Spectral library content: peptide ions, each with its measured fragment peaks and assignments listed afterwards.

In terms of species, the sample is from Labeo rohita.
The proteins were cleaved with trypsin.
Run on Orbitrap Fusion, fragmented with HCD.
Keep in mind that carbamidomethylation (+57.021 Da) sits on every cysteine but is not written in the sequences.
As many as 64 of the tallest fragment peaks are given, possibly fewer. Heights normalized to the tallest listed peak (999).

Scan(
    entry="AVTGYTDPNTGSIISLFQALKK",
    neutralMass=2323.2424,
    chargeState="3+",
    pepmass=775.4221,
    peaks=[(104.052, 79), (120.080, 177, "imm(F)"), (129.101, 149, "y1-18"), (130.085, 64, "y1-17"), (136.074, 501, "imm(Y)"), (143.116, 615, "a2"), (147.112, 111, "y1"), (157.132, 69), (159.075, 65, "int(TG)"), (171.111, 411, "b2"), (173.463, 360), (173.482, 333), (185.127, 116), (193.095, 98), (212.101, 103, "int(PN)"), (260.103, 113), (272.160, 105, "b3"), (275.171, 65), (275.205, 103, "y2"), (311.167, 111, "b4-18"), (313.149, 76, "int(PNT)"), (322.138, 179, "int(TGY)"), (389.147, 99), (405.173, 74), (458.189, 77), (459.326, 78, "y4"), (464.250, 82), (471.288, 344), (538.212, 141), (584.373, 173), (697.455, 113), (734.453, 158, "y6"), (772.429, 155), (799.958, 97, "y15-18^2"), (800.459, 211, "y15-17^2"), (808.966, 999, "y15^2"), (828.496, 166), (847.536, 86, "y7"), (866.480, 228, "y16^2"), (885.512, 87), (917.001, 225, "y17^2"), (917.501, 348, "y17^2 iso1"), (934.566, 374, "y8"), (975.561, 182), (976.565, 189), (989.509, 63), (998.539, 94, "y18^2"), (999.020, 115), (1027.038, 156, "y19^2"), (1027.544, 229, "y19^2 iso1"), (1047.649, 290, "y9"), (1077.568, 111, "y20^2"), (1078.065, 197, "y20^2 iso1"), (1104.594, 154), (1105.600, 195), (1110.501, 198), (1160.717, 130, "y10"), (1223.562, 85), (1233.669, 75), (1247.756, 88, "y11"), (1248.772, 90), (1304.774, 175, "y12"), (1617.918, 91), (1766.256, 66)]
)
Match confidence: 0.99

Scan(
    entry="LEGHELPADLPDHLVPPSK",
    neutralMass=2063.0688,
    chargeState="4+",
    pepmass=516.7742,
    peaks=[(102.054, 137, "imm(E)"), (110.070, 152, "imm(H)"), (120.080, 362), (129.101, 420, "y1-18"), (130.085, 148, "y1-17"), (136.074, 370), (141.101, 90), (143.117, 212), (147.111, 206, "y1"), (159.112, 85), (173.126, 187), (173.476, 999), (175.117, 185), (177.101, 87), (185.163, 153), (187.105, 138), (201.121, 207), (215.138, 210, "a2"), (249.124, 84), (284.123, 236, "int(PAD)"), (311.167, 162), (324.127, 148, "int(EGH)"), (326.174, 165), (331.194, 120, "y3"), (409.219, 83, "a4"), (428.247, 821, "y4"), (437.214, 147, "b4"), (453.165, 108), (462.583, 115, "y13^3"), (462.915, 141, "y13^3 iso1"), (463.237, 90), (474.279, 103), (475.242, 98), (475.570, 98, "b13^3"), (495.268, 172, "y9^2"), (508.758, 306), (511.737, 85), (538.260, 187, "b10^2"), (542.326, 131), (549.307, 131), (560.335, 137), (561.333, 209), (562.296, 105, "int(PDHLV)"), (566.252, 393, "b5"), (609.322, 89, "y11^2"), (635.307, 136, "b12-18^2"), (644.844, 171, "y12^2"), (673.416, 114), (674.421, 192), (679.334, 299, "b6"), (689.389, 209), (693.379, 112, "y13^2"), (717.385, 113), (734.362, 116), (756.359, 103), (777.460, 93, "y7"), (789.449, 141), (791.427, 208), (819.419, 146), (862.402, 128), (902.520, 141), (958.491, 133), (990.524, 90), (1467.495, 87)]
)
Match confidence: 0.99

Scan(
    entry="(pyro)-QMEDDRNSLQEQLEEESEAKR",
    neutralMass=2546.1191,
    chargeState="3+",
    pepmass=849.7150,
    peaks=[(101.070, 230, "imm(Q)"), (102.054, 171, "imm(E)"), (120.080, 132), (129.101, 145), (171.075, 229), (173.463, 600), (173.483, 549), (175.117, 304, "y1"), (212.102, 146), (215.112, 122), (234.121, 237), (240.132, 120), (258.106, 255), (300.117, 244), (311.169, 294), (369.137, 118), (382.202, 162), (386.165, 182, "int(QEQ)"), (399.186, 139), (460.233, 115), (489.220, 146, "y8^2"), (503.285, 266, "y4"), (590.320, 241, "y5"), (595.315, 264), (601.273, 113, "y10-17^2"), (615.295, 218), (616.314, 322), (665.272, 245, "b11^2"), (687.353, 427), (719.362, 322, "y6"), (721.845, 132), (728.852, 151), (729.353, 194, "y12-18^2"), (759.369, 122), (785.840, 128, "b13^2"), (801.401, 183), (830.397, 149, "y7-18"), (843.431, 160), (843.694, 132, "prec-18^3"), (844.349, 149), (930.471, 144), (950.455, 122), (958.449, 165), (959.350, 389, "b8"), (977.444, 999, "y8"), (1007.470, 883), (1072.424, 725, "b9"), (1084.500, 155), (1090.521, 506, "y9"), (1106.536, 232), (1200.483, 456, "b10"), (1201.506, 338), (1202.533, 150), (1218.594, 159, "y10"), (1219.575, 230), (1220.584, 340), (1221.568, 136), (1229.571, 171), (1291.621, 396), (1329.536, 235, "b11"), (1347.627, 143, "y11"), (1456.693, 247), (1457.617, 252, "b12"), (1458.599, 166)]
)
Match confidence: 0.99

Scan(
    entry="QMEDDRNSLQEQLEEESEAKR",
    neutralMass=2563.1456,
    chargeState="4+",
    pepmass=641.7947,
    peaks=[(101.070, 266, "a1"), (102.054, 421, "imm(E)"), (110.070, 162), (120.080, 120), (129.065, 188), (129.101, 210), (167.080, 602), (173.463, 508), (173.482, 419), (175.118, 321, "y1"), (184.107, 217), (215.084, 171), (240.097, 248, "int(QE-18)"), (241.081, 280, "int(EE-18)"), (243.078, 131, "b2-17"), (258.107, 296, "int(QE)"), (259.091, 135, "int(EE)"), (303.213, 119, "y2"), (369.138, 199), (374.248, 278, "y3"), (415.700, 162, "y7-18^2"), (424.705, 185, "y7^2"), (480.170, 145), (480.229, 170), (489.226, 257, "y8^2"), (503.291, 234, "y4"), (536.227, 198, "b9-18^2"), (543.602, 193), (545.767, 255, "y9^2"), (590.322, 703, "y5"), (600.255, 364, "b10-18^2"), (601.275, 258), (601.787, 174), (637.287, 379, "prec-18^4"), (637.537, 635, "prec-17^4"), (637.786, 471, "prec-17^4 iso1"), (664.776, 430, "b11-18^2"), (665.289, 304), (673.292, 181), (673.788, 186), (674.311, 212, "y11^2"), (715.315, 122), (719.363, 652, "y6"), (720.357, 282), (720.824, 130), (721.329, 148), (728.805, 619, "b12-18^2"), (729.825, 529), (738.339, 149, "y12^2"), (769.016, 133, "y19^3"), (785.344, 210, "b13-18^2"), (830.384, 269), (848.405, 999, "y7"), (849.866, 155, "b14-18^2"), (850.385, 260), (872.316, 166, "b7-17"), (941.351, 188), (959.368, 475), (977.445, 899, "y8"), (1072.433, 379, "b9-17"), (1073.470, 246), (1090.525, 465, "y9"), (1144.546, 158), (1218.548, 155, "y20^2")]
)
Match confidence: 0.99